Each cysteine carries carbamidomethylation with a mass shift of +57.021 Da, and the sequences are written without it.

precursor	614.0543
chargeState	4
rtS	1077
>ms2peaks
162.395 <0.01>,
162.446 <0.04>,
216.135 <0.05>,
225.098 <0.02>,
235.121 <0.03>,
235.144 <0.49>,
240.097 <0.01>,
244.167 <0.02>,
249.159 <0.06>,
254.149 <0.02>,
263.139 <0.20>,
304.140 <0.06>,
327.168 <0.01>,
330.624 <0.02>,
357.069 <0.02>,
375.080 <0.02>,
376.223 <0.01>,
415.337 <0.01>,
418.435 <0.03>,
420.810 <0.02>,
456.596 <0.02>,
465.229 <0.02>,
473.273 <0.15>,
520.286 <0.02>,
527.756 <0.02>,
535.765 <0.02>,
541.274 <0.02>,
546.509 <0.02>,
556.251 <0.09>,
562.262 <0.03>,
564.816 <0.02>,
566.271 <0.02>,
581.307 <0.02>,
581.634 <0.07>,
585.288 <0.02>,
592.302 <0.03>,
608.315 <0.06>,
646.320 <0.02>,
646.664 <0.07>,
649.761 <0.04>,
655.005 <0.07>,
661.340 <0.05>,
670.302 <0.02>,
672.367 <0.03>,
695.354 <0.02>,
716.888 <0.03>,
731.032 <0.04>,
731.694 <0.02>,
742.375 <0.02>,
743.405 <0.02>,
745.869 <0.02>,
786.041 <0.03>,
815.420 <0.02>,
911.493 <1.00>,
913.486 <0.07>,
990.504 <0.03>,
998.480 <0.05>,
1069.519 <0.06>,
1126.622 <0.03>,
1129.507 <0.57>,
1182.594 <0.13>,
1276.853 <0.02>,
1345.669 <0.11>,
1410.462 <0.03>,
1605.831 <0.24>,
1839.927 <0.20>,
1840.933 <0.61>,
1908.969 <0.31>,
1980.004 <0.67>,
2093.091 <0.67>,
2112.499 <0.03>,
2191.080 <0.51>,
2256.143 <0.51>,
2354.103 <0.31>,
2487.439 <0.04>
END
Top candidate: VYIAS[+79.9663]PHSSPAHSKPAAAQPTGAK
Probability correct: 0.80
Other possibilities: VYIASPHSS[+79.9663]PAHSKPAAAQPTGAK, probability 0.15
Localization is not certain.
Protein match: WD repeat-containing protein 11 (wdr11, A0A6P6QMY6)
Position in protein: 205-228
Precursor neutral mass: 2452.188 Da
Interpreted peaks under the best match: 216.135: SK internal; 225.098: HS internal; 235.121: PH internal; 235.144: a2; 263.139: b2; 327.168: QPT internal; 376.223: b3; 473.273: y5; 581.634: y18^3; 672.367: y7; 731.032: y22^3; 743.405: y8; 911.493: y10; 990.504: b20-H3PO4^2; 1126.622: y12; 1605.831: y17; 1908.969: y20-H3PO4; 1980.004: b20-H3PO4; 2093.091: y22-H3PO4; 2191.080: y22; 2256.143: y23-H3PO4

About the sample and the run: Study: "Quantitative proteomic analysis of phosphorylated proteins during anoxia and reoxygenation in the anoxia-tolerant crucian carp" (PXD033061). Biological source: Carassius carassius. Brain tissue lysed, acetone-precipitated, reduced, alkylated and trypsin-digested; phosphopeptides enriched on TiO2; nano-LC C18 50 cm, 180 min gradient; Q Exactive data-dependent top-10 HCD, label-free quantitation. Sample conditions: material: brain; extract: phosphopeptides (TiO2 enrichment). For digestion, trypsin was used. The mass spectrometer was Q Exactive.